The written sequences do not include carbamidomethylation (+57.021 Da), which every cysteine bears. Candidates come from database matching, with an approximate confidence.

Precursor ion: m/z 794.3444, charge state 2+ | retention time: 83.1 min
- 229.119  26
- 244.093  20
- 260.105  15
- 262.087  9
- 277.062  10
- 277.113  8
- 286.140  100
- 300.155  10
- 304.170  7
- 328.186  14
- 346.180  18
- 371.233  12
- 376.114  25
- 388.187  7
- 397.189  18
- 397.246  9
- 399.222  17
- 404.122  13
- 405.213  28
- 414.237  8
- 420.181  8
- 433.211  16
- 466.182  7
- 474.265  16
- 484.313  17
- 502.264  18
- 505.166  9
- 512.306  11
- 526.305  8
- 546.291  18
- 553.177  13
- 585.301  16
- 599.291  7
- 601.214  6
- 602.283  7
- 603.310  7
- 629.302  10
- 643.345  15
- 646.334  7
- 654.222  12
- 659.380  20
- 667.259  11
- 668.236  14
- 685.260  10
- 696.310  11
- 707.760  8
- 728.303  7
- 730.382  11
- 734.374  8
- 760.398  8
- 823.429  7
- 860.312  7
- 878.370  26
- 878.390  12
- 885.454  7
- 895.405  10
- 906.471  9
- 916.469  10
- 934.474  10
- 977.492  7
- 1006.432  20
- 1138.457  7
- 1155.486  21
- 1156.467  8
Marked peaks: y_4 = 553.177, y_5 +T = 654.222, y_10 = 1155.486, b_2 +DL = 229.119, b_3 +G = 286.140, b_4 +F = 433.211, b_6 +PL = 643.345, b_7 +S = 730.382, b_9 +GF = 934.474, y_3-NH3 = 376.114, y_10-NH3 = 1138.457, b_9-H2O = 916.469, a_4 = 405.213, a_9 = 906.471, int(CDQ) = 404.122, int(PLSGF) = 502.264
Proposed peptide: DLGFPLSGFTCDQM
Reliability: near certain, 99%
Next best: n/a
Molecular formula: C69H102N16O23S2
Calculated mass: 1586.6745 Da
Explained intensity: 38%
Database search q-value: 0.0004
Residues the ladder does not order: D1-L2, P5-L6, G8-F9, C11-M14

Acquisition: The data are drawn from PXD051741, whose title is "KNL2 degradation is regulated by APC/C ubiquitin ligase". Sample origin: Arabidopsis thaliana. Conditions of this sample: extract: IgG bead affinity purification, in-gel tryptic digest. Digestion was done with trypsin. For these measurements the instrument was maXis.